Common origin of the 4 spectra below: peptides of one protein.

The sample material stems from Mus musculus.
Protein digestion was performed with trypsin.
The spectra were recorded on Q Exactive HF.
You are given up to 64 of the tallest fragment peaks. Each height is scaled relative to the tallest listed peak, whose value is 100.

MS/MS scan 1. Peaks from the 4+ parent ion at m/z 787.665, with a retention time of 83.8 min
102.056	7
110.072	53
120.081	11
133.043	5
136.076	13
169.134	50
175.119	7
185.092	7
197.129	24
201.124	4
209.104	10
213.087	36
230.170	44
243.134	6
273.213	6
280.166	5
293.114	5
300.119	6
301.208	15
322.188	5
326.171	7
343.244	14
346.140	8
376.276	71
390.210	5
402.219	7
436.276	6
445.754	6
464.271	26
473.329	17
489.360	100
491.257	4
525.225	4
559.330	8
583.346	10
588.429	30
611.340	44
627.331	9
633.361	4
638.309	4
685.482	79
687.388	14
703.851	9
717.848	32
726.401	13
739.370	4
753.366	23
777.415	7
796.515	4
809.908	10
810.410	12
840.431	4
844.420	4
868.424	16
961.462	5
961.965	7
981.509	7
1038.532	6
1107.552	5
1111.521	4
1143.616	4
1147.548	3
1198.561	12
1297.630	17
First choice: [TMT6plex]-AYFPC[Carbamidomethyl]IGC[Carbamidomethyl]VHAISTDSPDLEPVLK[TMT6plex] (99%)
Peak labels: 489.36 y2; 685.48 y4; 376.28 y1; 110.07 imm(H); 169.13 int PV-CO; 611.34 b3; 230.17 intact tag; 213.09 int PD; 717.85 b10²⁺; 588.43 y3; 464.27 b2; 197.13 int PV; 753.37 b11²⁺; 1297.63 b9; 868.42 b5; 301.21 b1; 343.24 y4²⁺; 136.08 imm(Y); 1198.56 b8; 810.41 b12²⁺ M+1; 120.08 imm(F); 209.10 int HA; 583.35 a3; 809.91 b12²⁺; 981.51 b6; 185.09 int SP; 102.06 imm(E); 961.97 b15²⁺ M+1; 326.17 int PDL; 1038.53 b7; 300.12 int DSP; 273.21 a1; 243.13 int LE; 436.28 a2; 133.04 imm(C(cam)); 961.46 b15²⁺; 322.19 int HAI; 844.42 b13-H2O²⁺; 840.43 a5; 796.52 y5-H2O; 201.12 int IS
Probable co-eluting peptide: [TMT6plex]-GDPQVYEELFSYAC[Carbamidomethyl]PK[TMT6plex]/3 at m/z 787.74, with 402.22 b2; 473.33 y2; 627.33 b4; 633.36 y3; 726.40 b5; 1147.55 b8

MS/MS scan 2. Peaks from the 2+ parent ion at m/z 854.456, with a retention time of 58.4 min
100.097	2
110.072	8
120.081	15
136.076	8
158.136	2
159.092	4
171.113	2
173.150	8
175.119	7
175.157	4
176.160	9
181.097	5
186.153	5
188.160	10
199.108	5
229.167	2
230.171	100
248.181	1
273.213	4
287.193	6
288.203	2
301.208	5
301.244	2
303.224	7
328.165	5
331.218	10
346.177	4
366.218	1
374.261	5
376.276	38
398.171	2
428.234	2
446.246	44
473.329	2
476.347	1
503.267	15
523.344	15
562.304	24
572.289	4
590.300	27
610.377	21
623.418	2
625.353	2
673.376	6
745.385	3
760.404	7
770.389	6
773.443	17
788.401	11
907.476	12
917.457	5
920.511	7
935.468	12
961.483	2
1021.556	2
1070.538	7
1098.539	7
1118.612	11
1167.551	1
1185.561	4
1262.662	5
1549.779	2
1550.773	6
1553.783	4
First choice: [TMT6plex]-TDGSPTFYSFK[TMT6plex] (99%)
Peak labels: 230.17 intact tag; 446.25 b2; 376.28 y1; 590.30 b4; 562.30 a4; 610.38 y3; 773.44 y4; 503.27 b3; 523.34 y2; 120.08 imm(F); 907.48 a7; 935.47 b7; 1118.61 y7; 788.40 b6; 331.22 b1; 136.08 imm(Y); 920.51 y5; 303.22 a1; 1070.54 a8; 760.40 a6; 1098.54 b8; 770.39 b6-H2O; 917.46 b7-H2O; 181.10 int PT-H2O; 1262.66 y9; 328.17 int PTF-H2O; 199.11 int PT; 1185.56 b9; 346.18 int PTF; 572.29 b4-H2O; 1021.56 y6; 398.17 int FYS; 428.23 b2-H2O; 171.11 int PT-CO; 1167.55 b9-H2O

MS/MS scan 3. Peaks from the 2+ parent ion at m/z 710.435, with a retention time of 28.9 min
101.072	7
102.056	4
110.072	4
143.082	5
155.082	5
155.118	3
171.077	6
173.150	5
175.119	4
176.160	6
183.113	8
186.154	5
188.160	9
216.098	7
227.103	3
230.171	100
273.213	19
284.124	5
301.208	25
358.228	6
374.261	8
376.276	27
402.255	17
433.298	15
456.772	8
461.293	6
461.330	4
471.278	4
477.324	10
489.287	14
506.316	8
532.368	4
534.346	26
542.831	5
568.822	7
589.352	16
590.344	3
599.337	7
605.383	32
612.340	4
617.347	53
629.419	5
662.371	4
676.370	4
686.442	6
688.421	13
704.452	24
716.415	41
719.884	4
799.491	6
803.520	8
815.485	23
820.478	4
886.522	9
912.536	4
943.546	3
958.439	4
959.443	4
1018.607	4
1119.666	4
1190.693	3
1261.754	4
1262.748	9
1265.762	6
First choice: [TMT6plex]-ATSQVVAGTK[TMT6plex] (99%)
Peak labels: 230.17 intact tag; 617.35 b4; 716.42 b5; 605.38 y4; 376.28 y1; 534.35 y3; 301.21 b1; 704.45 y5; 815.49 b6; 273.21 a1; 402.26 b2; 589.35 a4; 489.29 b3; 688.42 a5; 477.32 y2; 886.52 b7; 803.52 y6; 374.26 a2; 101.07 imm(Q); 216.10 int SQ; 599.34 b4-H2O; 686.44 y5-H2O; 461.29 a3; 1119.67 y9; 471.28 b3-H2O; 1018.61 y8; 943.55 b8

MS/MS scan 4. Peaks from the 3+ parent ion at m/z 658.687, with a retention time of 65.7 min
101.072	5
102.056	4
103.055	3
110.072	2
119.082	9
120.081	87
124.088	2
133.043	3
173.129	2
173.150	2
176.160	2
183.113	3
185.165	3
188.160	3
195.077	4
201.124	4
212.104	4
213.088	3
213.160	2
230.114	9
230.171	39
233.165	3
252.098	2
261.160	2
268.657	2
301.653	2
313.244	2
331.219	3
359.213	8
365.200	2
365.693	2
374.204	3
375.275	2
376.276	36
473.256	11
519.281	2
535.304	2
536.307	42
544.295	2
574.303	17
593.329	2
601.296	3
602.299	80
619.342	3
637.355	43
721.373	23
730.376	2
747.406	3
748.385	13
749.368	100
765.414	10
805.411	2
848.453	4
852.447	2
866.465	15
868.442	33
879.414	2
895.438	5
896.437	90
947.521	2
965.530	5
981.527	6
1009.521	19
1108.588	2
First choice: [TMT6plex]-ENEFFIVTQTC[Carbamidomethyl]K[TMT6plex] (99%)
Peak labels: 749.37 b4; 896.44 b5; 120.08 imm(F); 602.30 b3; 637.36 y3; 536.31 y2; 230.17 intact tag; 376.28 y1; 868.44 a5; 721.37 a4; 1009.52 b6; 574.30 a3; 866.47 y5; 748.39 y4-NH3; 473.26 b2; 765.41 y4; 230.11 int TQ; 359.21 b1; 981.53 a6; 101.07 imm(Q); 965.53 y6; 102.06 imm(E); 201.12 int VT; 212.10 int TQ-H2O; 848.45 y5-H2O; 619.34 y3-H2O; 747.41 y4-H2O; 183.11 int VT-H2O; 133.04 imm(C(cam)); 374.20 y4-H2O²⁺; 185.17 int IV-CO; 331.22 a1; 233.17 int FI-CO; 173.13 int VT-CO; 519.28 y2-NH3; 213.16 int IV; 268.66 y2²⁺; 1108.59 b7; 261.16 int FI; 947.52 y6-H2O; 879.41 b5-NH3

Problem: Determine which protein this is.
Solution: Kininogen-1 (Kng1, O08677).

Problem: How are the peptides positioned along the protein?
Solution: TDGSPTFYSFK (65-75), ENEFFIVTQTCK (115-126), AYFPCIGCVHAISTDSPDLEPVLK (137-160), ATSQVVAGTK (306-315).

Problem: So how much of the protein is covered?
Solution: Sequence coverage is 9% (57 of 661 residues).